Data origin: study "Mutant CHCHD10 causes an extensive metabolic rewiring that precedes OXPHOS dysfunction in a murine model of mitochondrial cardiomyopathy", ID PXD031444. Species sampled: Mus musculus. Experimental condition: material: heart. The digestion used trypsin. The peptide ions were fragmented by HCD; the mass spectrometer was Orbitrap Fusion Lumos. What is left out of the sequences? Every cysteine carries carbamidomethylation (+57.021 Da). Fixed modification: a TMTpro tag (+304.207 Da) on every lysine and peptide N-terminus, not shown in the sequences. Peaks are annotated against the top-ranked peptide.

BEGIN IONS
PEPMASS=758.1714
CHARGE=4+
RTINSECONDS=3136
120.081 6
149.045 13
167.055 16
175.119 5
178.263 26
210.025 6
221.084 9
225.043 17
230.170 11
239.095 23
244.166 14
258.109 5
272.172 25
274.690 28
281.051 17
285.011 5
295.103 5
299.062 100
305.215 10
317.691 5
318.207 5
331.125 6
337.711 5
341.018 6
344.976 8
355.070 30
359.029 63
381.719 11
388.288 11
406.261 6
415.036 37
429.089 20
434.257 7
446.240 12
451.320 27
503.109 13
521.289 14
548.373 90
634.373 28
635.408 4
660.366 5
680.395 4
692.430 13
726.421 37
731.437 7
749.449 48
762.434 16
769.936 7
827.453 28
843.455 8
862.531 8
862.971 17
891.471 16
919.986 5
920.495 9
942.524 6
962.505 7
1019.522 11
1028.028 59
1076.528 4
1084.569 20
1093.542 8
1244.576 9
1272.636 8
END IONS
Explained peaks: {"y2": 548.373, "b14^2": 1028.028, "y5": 749.449, "b8^2": 726.421, "b3": 634.373, "b10^2": 827.453, "y2^2": 274.690, "y1": 451.320, "b15^2": 1084.569, "b11^2": 862.971, "b4": 762.434, "b5": 891.471, "b2": 521.289, "y4": 692.430, "b7": 1019.522, "tag ion": 305.215, "b12^2 iso1": 920.495, "y6": 862.531, "y5-H2O": 731.437, "b9^2": 769.936, "b1": 434.257, "b6": 962.505, "internal NTD": 331.125, "a1": 406.261, "b12^2": 919.986, "y3^2": 318.207, "y4-H2O^2": 337.711, "internal QE": 258.109, "y3": 635.408}
Assignment: ESLQEAGKSDANTDLIGGSPK (0.99)
Modifications: only the fixed ones
Monoisotopic mass: 3028.6498 Da
Bonds covered: 19 of 20
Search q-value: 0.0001
Source protein: Monocarboxylate transporter 1 (Slc16a1, P53986)
Position in protein: 212-232
Species: Mus musculus
Residues whose order the peaks leave open: T13-D14